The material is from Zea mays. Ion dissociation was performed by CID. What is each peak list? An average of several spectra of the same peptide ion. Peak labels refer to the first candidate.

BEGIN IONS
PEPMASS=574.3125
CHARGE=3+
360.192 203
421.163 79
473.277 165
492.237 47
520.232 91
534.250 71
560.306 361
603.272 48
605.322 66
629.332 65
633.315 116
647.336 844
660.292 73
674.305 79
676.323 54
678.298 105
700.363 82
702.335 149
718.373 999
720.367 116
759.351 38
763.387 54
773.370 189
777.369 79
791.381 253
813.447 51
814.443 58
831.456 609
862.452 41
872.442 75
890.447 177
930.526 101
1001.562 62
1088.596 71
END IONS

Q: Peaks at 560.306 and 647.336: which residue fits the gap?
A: The difference is 87.030, which corresponds to serine (S), residue mass 87.032.

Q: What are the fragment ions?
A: y3 (360.19), int. TDFG (421.16), y4 (473.28), b5 (534.25), y5 (560.31), a6 (605.32), y6-H2O (629.33), b6 (633.32), y6 (647.34), y7-H2O (700.36), b7-H2O (702.34), y7 (718.37), a8 (763.39), b8-H2O (773.37), b8 (791.38), y8-H2O (813.45), y8 (831.46), a9 (862.45), b9-H2O (872.44), b9 (890.45), y9 (930.53), y10 (1001.56), y11 (1088.60)

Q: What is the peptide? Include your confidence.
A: ITDFGVSAVLASSIGQR
Probability correct: 99%

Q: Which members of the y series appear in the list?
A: y3, y4, y5, y6, y7, y8, y9, y10 and y11.